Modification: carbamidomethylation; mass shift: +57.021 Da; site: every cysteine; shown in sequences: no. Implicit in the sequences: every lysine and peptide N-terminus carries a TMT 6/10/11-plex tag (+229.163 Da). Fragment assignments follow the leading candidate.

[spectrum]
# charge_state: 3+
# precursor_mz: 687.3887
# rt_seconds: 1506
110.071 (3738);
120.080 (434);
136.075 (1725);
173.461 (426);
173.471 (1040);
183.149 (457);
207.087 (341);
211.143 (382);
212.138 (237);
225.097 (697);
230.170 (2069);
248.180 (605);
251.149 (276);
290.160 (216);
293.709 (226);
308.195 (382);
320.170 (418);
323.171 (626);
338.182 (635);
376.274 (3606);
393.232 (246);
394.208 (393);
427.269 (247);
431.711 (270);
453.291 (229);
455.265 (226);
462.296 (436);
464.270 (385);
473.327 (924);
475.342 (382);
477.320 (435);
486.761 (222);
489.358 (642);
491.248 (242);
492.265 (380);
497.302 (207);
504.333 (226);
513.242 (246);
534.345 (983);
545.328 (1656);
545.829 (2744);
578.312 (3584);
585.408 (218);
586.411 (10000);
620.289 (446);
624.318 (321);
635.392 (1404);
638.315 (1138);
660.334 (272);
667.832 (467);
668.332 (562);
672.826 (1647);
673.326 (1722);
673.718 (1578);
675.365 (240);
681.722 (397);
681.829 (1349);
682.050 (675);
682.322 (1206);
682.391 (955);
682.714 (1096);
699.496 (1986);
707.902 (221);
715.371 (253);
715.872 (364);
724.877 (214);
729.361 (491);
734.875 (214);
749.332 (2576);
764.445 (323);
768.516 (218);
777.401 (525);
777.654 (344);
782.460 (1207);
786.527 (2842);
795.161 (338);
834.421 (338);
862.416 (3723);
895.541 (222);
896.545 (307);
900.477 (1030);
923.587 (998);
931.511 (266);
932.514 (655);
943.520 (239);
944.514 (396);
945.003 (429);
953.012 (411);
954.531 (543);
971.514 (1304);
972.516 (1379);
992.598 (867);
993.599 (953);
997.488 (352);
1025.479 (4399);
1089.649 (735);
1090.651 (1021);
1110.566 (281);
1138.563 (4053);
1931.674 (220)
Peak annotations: 376.274 = y1 +K; 477.320 = y2 +T; 534.345 = y3 +G; 635.392 = y4 +T; 782.460 = y5 +F; 895.541 = y6 +L; 992.598 = y7 +P; 1089.649 = y8 +P; 545.328 = y8²⁺; 393.232 = b1 +Y; 464.270 = b2 +A; 578.312 = b3 +N; 675.365 = b4 +P; 900.477 = b6 +PQ; 971.514 = b7 +A; 764.445 = y5-H2O; 943.520 = a7; 308.195 = int. PPL; 323.171 = int. PPQ; 394.208 = int. PPQA; 455.265 = int. PPLF; 120.080 = imm(F); 136.075 = imm(Y); 230.170 = tag ion; 972.516 = b7 13C; 993.599 = y7 13C
Sequence: YANPPQAPPLFTGTK (0.99)
Modified residues: only the fixed ones; Error: -3.2 ppm; Share of listed intensity explained: 28%; Cleavages seen: 13 of 14; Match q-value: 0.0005; Organism: Chaetomium thermophilum; Precursor neutral mass: 2059.144 Da; Order not fixed by the main ion series: P5-Q6

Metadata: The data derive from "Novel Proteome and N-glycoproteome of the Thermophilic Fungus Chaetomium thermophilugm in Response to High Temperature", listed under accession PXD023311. Taxon: Thermochaetoides thermophila. Conditions of this sample: strain: CGMCC 3.17990; material: mycelium; medium: CCM medium; time: 3 days growth; temperature: 30, 50 and 55 °C mixed in one TMT set; fraction: 5. The enzyme used for digestion was trypsin. Fragmentation by HCD; spectra measured on Q Exactive Plus.